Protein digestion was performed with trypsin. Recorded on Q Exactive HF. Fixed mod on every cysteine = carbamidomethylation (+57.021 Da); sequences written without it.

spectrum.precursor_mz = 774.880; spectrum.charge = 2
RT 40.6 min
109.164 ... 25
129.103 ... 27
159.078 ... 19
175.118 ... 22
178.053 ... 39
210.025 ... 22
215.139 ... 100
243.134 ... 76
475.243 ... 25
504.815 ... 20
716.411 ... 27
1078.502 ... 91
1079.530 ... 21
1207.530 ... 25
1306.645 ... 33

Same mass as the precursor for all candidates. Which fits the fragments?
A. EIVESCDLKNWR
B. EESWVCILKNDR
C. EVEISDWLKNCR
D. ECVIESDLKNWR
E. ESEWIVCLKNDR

EIVESCDLKNWR, listed as A.

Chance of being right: 99%
Peaks accounted for: y1 +R at 175.118, y3 +NW at 475.243, y5 +LK at 716.411, y8 +SCD at 1078.502, y9 +E at 1207.530, y10 +V at 1306.645, b2 +EI at 243.134, a2 at 215.139